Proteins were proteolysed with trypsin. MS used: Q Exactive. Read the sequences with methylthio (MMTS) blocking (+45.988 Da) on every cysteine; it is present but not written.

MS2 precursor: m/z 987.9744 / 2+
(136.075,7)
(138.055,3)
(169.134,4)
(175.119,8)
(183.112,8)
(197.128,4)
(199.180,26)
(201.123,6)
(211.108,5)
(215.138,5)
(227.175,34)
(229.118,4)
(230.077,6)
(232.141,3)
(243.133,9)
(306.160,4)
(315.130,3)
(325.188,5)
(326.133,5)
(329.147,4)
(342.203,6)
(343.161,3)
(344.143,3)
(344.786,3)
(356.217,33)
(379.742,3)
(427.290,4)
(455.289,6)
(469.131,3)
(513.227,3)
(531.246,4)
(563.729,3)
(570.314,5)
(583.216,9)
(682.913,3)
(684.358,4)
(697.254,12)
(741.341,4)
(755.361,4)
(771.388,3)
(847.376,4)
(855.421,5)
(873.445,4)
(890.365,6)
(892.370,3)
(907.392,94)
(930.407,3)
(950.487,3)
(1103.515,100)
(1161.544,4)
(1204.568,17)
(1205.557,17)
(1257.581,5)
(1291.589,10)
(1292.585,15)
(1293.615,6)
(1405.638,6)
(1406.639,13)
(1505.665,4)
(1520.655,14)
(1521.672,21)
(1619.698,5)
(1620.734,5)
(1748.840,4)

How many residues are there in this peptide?
Residue count: 17.

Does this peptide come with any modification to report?
No modification to report.

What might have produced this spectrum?
1. LLEVDNSTPVPLNCQMR	99%

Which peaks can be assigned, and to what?
169.134  int PV-CO
175.119  y1
197.128  int PV
199.180  a2
201.123  int EV-CO
211.108  int EV-H2O
215.138  int LE-CO
227.175  b2
229.118  int EV
230.077  int DN
243.133  int LE
306.160  y2
325.188  int PLN
326.133  int EVD-H2O
329.147  int VDN
342.203  int LEV
344.143  int EVD
356.217  b3
427.290  a4
455.289  b4
570.314  b5
583.216  y4
684.358  b6
697.254  y5
771.388  b7
855.421  b8-NH3
890.365  y7-NH3
907.392  y7
1103.515  y9
1204.568  y10
1291.589  y11
1292.585  y11 isotope
1405.638  y12
1520.655  y13

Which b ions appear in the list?
b2, b3, b4, b5, b6 and b7.